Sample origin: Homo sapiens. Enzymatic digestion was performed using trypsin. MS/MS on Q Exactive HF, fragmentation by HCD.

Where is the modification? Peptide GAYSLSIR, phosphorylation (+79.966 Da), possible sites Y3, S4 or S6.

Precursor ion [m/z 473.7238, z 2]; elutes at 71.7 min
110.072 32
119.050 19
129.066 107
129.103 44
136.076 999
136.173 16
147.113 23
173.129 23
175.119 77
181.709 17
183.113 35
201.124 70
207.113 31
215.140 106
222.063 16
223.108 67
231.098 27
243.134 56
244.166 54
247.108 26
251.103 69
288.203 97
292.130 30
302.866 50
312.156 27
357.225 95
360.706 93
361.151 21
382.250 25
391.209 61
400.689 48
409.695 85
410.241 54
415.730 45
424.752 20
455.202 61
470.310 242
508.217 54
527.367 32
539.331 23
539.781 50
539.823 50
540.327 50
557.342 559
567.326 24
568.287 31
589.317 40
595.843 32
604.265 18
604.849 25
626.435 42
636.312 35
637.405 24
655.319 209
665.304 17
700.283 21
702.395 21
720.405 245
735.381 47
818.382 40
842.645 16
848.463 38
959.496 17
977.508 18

The answer is S6, corresponding to GAYSLS[+79.9663]IR. With the modification on S6 there is a fit to y3 at 455.202 and y4 at 568.287; with it on S4 there is not. A modification at S6 accounts for y3 at 455.202, y4 at 568.287 and y5 at 655.319, whereas one at Y3 does not.

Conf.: 99%
Peak labels: 129.07 b2; 136.08 immonium Y; 173.13 internal SL-CO; 175.12 y1; 183.11 internal SL-H2O; 201.12 internal SL; 223.11 internal YS-CO; 251.10 internal YS; 288.20 y2; 292.13 b3; 357.23 y3-H3PO4; 360.71 y6-H3PO4++; 361.15 b4-H2O; 400.69 y6-H2O++; 409.70 y6++; 455.20 y3; 470.31 y4-H3PO4; 557.34 y5-H3PO4; 568.29 y4; 655.32 y5; 720.41 y6-H3PO4; 818.38 y6